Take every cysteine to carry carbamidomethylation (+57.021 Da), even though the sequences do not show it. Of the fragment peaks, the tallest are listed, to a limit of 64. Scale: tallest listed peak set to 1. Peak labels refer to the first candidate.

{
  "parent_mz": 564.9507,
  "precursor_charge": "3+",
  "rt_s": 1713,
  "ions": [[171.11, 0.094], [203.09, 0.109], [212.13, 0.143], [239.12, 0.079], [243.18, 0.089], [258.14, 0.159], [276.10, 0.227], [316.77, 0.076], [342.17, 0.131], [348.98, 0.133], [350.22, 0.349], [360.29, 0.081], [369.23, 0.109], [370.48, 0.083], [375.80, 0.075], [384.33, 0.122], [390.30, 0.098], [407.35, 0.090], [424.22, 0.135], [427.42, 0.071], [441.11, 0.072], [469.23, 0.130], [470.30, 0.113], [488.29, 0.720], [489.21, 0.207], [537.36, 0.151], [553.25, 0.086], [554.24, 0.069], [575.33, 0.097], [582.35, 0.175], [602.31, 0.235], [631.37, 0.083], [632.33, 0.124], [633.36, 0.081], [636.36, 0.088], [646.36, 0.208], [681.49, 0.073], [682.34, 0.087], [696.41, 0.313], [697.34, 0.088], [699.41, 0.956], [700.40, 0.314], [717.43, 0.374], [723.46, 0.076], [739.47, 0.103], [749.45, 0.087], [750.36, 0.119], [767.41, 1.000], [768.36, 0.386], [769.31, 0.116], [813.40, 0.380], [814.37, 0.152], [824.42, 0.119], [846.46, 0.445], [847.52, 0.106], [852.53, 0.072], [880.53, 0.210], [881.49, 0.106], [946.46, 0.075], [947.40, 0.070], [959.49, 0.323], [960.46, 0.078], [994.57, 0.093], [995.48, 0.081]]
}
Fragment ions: 276.10 y2, 488.29 y4, 602.31 y5, 699.41 y6, 350.22 y6^2+, 813.40 y7, 407.35 y7^2+, 469.23 b4, 582.35 b5, 696.41 b6, 348.98 b6^2+, 767.41 b7, 384.33 b7^2+, 880.53 b8, 994.57 b9, 258.14 y2-18, 682.34 y6-17, 749.45 b7-18, 537.36 b10-18^2+, 203.09 a2, 852.53 a8, 489.21 y4 13C, 697.34 b6 13C, 700.40 y6 13C, 768.36 b7 13C, 814.37 y7 13C, 881.49 b8 13C
Proposed peptide: MVTHINALNPNPDEK - 99%
Precursor error: +0.1 ppm | Intensity explained: 61% | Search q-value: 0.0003 | Neutral mass: 1691.830 Da | Order not shown by the fragments: M1-H4, P12-D13, E14-K15

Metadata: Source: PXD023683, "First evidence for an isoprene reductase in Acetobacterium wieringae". Sample details: organism: enrichment culture (Acetobacterium wieringae and Comamonas sp.); material: cells; medium: H2/bicarbonate minimal medium; treatment: isoprene; time: 10 days. The digest was prepared with trypsin. Instrument and fragmentation method: Orbitrap Fusion Lumos, HCD. Fragment m/z values are accurate only to about 0.5.